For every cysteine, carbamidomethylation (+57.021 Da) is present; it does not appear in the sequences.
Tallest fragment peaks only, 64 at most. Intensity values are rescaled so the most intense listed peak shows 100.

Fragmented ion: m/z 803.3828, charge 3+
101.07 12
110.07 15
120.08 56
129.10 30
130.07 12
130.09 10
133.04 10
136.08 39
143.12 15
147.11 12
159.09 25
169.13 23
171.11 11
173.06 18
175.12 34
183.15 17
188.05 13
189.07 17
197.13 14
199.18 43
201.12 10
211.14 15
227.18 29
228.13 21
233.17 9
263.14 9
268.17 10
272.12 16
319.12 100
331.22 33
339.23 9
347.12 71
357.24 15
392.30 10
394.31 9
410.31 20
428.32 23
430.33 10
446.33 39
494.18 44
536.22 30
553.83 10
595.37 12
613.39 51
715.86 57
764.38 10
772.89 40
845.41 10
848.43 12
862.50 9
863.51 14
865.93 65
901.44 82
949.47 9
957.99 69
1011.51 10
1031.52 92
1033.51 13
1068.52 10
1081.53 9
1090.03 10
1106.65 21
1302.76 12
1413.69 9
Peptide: CWFLAWNPAGTLLASCGGDRR, 90%
Chemical formula: C106H158N32O29S2
Error: -2.0 ppm
Matched intensity: 56%
Bonds covered: 8 of 20
Protein's organism: Homo sapiens
Order not fixed by the main ion series: C1-W2, P8-D19
Annotation:
| m/z | ion |
|---|---|
| 120.08 | imm. F |
| 133.04 | a1 |
| 159.09 | imm. W |
| 173.06 | int GD |
| 175.12 | y1 |
| 199.18 | int LL-28 |
| 227.18 | int LL |
| 319.12 | a2 |
| 331.22 | y2 |
| 347.12 | b2 |
| 494.18 | b3 |
| 715.86 | y14^2 |
| 764.38 | y15-17^2 |
| 772.89 | y15^2 |
| 865.93 | y16^2 |
| 901.44 | y17^2 |
| 949.47 | y18-17^2 |
| 957.99 | y18^2 |
| 1031.52 | y19^2 |
| 1413.69 | y14-17 |

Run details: The sample under study is from Homo sapiens. Proteolysis: trypsin. Note that fragmentation was by HCD.